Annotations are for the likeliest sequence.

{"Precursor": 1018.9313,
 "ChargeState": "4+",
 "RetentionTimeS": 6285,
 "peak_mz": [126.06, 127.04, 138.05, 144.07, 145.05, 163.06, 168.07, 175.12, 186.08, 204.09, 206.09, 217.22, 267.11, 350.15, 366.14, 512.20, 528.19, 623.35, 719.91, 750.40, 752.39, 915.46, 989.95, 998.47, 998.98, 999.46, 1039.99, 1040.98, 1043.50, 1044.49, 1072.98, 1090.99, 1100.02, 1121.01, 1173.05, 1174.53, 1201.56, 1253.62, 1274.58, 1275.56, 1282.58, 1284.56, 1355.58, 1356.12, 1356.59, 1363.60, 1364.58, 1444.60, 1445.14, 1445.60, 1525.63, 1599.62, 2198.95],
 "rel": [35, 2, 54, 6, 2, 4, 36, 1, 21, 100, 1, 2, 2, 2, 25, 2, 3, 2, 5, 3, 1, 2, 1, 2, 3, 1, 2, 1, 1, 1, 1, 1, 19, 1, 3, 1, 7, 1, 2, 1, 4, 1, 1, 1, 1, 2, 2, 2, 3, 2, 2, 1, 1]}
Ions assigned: HexNAc fragment oxonium = 138.05, HexNAc fragment oxonium = 144.07, HexNAc-2H2O oxonium = 168.07, y1 = 175.12, HexNAc-H2O oxonium = 186.08, HexNAc oxonium = 204.09, b2 = 267.11, HexHexNAc oxonium = 366.14, HexHexNAcFuc oxonium = 512.20, Hex2HexNAc oxonium = 528.19, y5 = 623.35, y6 = 752.39, y7 = 915.46, Y0++ = 998.47, Y0++ isotope = 998.98, y8 = 1043.50, y8 isotope = 1044.49, Y1++ = 1100.02, Y1+Fuc++ = 1173.05, Y2++ = 1201.56, Y2+Fuc++ = 1274.58, Y3++ = 1282.58, b12-H2O = 1355.58, b12-H2O isotope = 1356.59, Y4++ = 1363.60
Top candidate: HENTSSSPIQYEFSLTR carrying about 2077 Da of N-glycan of unsettled composition, highly likely, 90%
Neutral mass: 4071.696 Da

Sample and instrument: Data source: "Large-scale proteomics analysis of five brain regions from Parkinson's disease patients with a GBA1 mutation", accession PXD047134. Biological source: Homo sapiens. The enzyme used for digestion was trypsin. Run on Q Exactive HF, fragmented with HCD.